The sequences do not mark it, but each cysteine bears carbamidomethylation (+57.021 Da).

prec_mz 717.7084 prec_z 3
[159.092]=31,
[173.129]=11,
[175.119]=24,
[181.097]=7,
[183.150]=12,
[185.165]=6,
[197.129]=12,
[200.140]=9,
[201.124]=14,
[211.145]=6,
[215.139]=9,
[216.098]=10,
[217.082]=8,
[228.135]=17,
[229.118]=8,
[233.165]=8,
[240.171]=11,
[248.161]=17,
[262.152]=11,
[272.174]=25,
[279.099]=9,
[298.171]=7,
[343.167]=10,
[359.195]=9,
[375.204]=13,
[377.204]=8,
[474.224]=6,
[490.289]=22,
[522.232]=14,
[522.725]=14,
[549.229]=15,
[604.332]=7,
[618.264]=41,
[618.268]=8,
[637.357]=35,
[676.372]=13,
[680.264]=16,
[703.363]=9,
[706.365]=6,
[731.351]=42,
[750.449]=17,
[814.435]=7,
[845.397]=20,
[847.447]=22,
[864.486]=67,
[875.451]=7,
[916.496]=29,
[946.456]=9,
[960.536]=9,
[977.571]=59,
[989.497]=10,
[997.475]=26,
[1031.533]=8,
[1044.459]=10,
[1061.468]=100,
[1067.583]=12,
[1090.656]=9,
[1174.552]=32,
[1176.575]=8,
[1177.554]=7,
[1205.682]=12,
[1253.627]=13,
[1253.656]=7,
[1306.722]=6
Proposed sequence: RGEM[+15.9949]QLNTDIINLFLETK
Est. probability: 0.99
Molecular formula: C93H155N25O31S
Monoisotopic mass: 2150.1042 Da
Precursor error: -0.4 ppm
Cleavages seen: 12 of 17
Precursor neutral mass: 2150.103 Da
Interpreted peaks: b9 = 1061.47, y7 = 864.49, y8 = 977.57, b6 = 731.35, y5 = 637.36, b10 = 1174.55, b9-CH4SO = 997.48, y4 = 490.29, b7 = 845.40, LN internal = 228.14, y6 = 750.45, y2 = 248.16, b9-H2O 2+ = 522.23, DI-CO internal = 201.12, b9-NH3 2+ = 522.73, NLF internal = 375.20, y10 = 1205.68, y17-NH3 2+ = 989.50, NT internal = 216.10, y3-H2O = 359.20, LN-CO internal = 200.14, y8-NH3 = 960.54, a6 = 703.36, y9 = 1090.66, DI internal = 229.12, b5 = 618.27, y3 = 377.20, TD internal = 217.08, y11 = 1306.72

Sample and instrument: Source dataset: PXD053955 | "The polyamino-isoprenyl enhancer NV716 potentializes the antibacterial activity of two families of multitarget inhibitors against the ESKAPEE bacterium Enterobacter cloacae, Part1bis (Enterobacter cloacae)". Sample source (organism): Enterobacter cloacae. Experimental condition: strain: ATCC 23355; material: cell lysate; extract: streptavidin enrichment of click-labelled proteins. Protease for the digest: trypsin. Spectra from Q Exactive Plus. The software merged each recognised isotope cluster into one peak at charge 1.